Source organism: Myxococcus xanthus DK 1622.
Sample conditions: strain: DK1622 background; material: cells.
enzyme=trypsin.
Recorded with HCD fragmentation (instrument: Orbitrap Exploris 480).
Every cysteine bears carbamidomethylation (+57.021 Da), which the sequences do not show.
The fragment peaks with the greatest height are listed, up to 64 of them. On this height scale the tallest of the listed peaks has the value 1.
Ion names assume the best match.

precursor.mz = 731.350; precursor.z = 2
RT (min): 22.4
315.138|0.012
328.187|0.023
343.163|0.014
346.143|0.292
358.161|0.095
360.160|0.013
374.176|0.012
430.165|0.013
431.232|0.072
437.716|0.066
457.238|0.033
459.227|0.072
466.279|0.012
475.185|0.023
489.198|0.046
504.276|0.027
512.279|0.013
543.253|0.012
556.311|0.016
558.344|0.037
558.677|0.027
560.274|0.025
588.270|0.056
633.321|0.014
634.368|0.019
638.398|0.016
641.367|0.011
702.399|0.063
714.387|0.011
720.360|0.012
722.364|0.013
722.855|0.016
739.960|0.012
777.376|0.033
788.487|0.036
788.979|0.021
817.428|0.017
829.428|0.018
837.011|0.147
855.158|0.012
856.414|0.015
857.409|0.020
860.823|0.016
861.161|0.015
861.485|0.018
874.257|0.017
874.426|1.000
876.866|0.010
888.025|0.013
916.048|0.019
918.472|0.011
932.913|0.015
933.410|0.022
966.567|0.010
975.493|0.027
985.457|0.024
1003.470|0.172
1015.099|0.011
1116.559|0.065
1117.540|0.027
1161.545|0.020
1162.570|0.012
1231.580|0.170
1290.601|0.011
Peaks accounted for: y4 504.28, y5 +E 633.32, y7 +GS 777.38, y8 +P 874.43, y8++ 437.72, y9 +E 1003.47, y10 +L 1116.56, y11 +D 1231.58, b3 +MVD 346.14, b4 +L 459.23, b5 +E 588.27, y8-H2O 856.41, y9-H2O 985.46, a4 431.23, a5 560.27, int(VDL) 328.19, int(DLE) 358.16
Putative IDs:
- MVDLEPGSESLER	confident, 99%
Mods: none; Chemical formula: C60H100N16O24S; Calculated mass: 1460.6817 Da; Matched intensity: 69%; Cleavages seen: 7 of 12; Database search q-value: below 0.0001; Neutral mass: 1460.685 Da